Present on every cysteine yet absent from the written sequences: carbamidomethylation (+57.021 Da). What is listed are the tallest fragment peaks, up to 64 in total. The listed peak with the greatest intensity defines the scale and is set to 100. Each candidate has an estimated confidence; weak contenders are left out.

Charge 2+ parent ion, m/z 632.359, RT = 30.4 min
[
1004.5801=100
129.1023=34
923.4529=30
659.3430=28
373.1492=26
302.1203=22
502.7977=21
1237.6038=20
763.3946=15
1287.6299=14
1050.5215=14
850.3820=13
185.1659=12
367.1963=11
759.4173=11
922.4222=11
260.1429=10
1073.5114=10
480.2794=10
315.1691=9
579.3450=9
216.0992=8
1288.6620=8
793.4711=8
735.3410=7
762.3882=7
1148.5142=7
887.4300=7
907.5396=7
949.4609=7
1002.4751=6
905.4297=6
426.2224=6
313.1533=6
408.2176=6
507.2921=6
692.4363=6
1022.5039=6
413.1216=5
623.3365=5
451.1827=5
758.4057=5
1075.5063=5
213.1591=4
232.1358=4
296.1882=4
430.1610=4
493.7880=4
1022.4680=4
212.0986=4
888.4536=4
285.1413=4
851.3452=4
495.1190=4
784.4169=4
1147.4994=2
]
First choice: MKPNTLVIGYK
Confidence in the match: very strong
Mods: none
Bond coverage: 7 of 10
Neutral mass: 1262.703 Da
Assigned peaks: 129.1023 [y1-H2O]; 260.1429 [b2]; 313.1533 [internal PNT]; 367.1963 [y3]; 480.2794 [y4]; 493.7880 [y9-H2O++]; 502.7977 [y9++]; 579.3450 [y5]; 692.4363 [y6]; 793.4711 [y7]; 907.5396 [y8]; 1004.5801 [y9]

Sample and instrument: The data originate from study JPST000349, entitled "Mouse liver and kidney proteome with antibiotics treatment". The specimen is from Mus musculus. Liver and kidney membrane fractions (crude and plasma membrane), digested and analysed on a TripleTOF 5600 in information-dependent acquisition mode. Recorded for this sample: material: kidney. Digestion of the proteins employed trypsin. The peptides were measured on TripleTOF 5600.